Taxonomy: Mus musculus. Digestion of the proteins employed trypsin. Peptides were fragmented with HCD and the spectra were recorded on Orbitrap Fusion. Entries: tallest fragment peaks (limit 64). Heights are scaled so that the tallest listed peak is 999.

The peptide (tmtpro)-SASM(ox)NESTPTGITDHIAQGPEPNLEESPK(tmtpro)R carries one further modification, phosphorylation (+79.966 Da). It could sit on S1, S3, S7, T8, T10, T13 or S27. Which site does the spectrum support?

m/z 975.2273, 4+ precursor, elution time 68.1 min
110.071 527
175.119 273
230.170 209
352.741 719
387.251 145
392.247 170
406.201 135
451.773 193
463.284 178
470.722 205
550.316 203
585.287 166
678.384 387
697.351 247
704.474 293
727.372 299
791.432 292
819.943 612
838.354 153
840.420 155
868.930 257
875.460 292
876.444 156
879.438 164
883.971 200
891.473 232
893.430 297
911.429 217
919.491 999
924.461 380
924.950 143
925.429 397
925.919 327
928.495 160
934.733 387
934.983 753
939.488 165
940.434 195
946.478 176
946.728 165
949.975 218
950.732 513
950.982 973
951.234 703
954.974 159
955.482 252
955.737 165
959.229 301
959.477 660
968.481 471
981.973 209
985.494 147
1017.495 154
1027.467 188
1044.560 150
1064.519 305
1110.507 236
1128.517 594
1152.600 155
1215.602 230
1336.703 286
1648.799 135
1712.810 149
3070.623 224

There is a fit between y9++ at 727.372, b15++ at 925.429 and y14++ at 968.481 and S27, and none between y9++ at 727.372, b15++ at 925.429 and y14++ at 968.481 and T13. A fit to y9++ at 727.372, b15++ at 925.429 and y14++ at 968.481 is obtained with S27 and not with T10. With the modification on S27 there is a fit to b15++ at 925.429, y14++ at 968.481 and b8 at 1128.517; with it on T8 there is not. The peptide is (tmtpro)-SASM(ox)NESTPTGITDHIAQGPEPNLEES(ph)PK(tmtpro)R; the site is S27.

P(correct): 99%
Ion assignments: {"imm(H)": 110.07, "y1": 175.12, "y3++": 352.74, "y4-H3PO4++": 387.25, "b1": 392.25, "y5-H3PO4++": 451.77, "b2": 463.28, "b3": 550.32, "int. PTGITD": 585.29, "y9-H3PO4++": 678.38, "b4": 697.35, "y3": 704.47, "y9++": 727.37, "y11-H3PO4++": 791.43, "y12-H3PO4++": 819.94, "y11++": 840.42, "y12++": 868.93, "b6-CH4SO": 876.44, "y13-H3PO4++": 883.97, "y14-H3PO4++": 919.49, "b15++": 925.43, "b6": 940.43, "prec-H3PO4++++": 950.73, "prec-H3PO4++++ 13C": 950.98, "prec-H3PO4++++ 13C2": 951.23, "prec-CH4SO++++": 959.23, "y14-H2O++": 959.48, "y14++": 968.48, "b16++": 981.97, "b17++": 1017.50, "b7": 1027.47, "y16-H3PO4++": 1044.56, "b8-CH4SO": 1064.52, "b8-H2O": 1110.51, "b8": 1128.52, "y18-H3PO4++": 1152.60, "y22-H3PO4++": 1336.70, "b14-CH4SO": 1648.80, "b14": 1712.81}